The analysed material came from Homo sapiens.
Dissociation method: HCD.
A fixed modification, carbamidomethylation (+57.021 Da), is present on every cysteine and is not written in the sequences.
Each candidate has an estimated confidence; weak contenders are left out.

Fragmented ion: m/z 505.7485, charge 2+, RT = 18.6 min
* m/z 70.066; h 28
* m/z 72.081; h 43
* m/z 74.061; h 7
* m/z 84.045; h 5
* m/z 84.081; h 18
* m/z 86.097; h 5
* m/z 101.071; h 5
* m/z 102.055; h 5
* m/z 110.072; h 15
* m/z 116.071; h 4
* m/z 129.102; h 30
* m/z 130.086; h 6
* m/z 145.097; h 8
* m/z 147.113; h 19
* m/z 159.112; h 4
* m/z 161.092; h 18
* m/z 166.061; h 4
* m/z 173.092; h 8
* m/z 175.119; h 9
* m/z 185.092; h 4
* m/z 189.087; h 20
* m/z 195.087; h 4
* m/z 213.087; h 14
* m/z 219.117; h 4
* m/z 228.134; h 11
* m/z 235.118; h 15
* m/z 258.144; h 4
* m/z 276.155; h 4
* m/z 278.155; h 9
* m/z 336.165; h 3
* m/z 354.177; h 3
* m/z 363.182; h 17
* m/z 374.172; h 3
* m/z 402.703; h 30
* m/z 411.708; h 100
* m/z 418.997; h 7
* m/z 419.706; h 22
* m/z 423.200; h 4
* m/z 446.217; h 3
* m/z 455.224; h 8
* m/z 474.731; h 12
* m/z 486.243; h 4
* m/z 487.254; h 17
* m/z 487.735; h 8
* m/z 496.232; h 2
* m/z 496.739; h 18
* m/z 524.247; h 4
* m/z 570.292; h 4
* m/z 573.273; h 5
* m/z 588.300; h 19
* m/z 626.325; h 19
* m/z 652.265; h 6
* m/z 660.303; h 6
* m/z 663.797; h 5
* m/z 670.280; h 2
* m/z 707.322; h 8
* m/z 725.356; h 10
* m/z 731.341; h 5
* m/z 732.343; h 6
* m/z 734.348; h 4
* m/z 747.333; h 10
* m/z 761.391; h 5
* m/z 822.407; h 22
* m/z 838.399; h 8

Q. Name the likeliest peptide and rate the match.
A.
- TSPHTPNEK	0.99

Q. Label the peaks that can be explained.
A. 70.066 immonium P | 74.061 a1 | 84.045 immonium E-H2O | 84.081 immonium K-NH3 | 102.055 immonium E | 110.072 immonium H | 129.102 y1-H2O | 130.086 y1-NH3 | 147.113 y1 | 161.092 a2 | 185.092 internal-SP | 189.087 b2 | 235.118 internal-PH | 258.144 a3 | 276.155 y2 | 336.165 internal-PHT | 354.177 y6-H2O++ | 363.182 y6++ | 402.703 y7-H2O++ | 411.708 y7++ | 423.200 b4 | 446.217 y8-H2O++ | 455.224 y8++ | 487.254 y4 | 496.739 parent-H2O++ | 524.247 b5 | 570.292 y5-H2O | 588.300 y5 | 725.356 y6 | 822.407 y7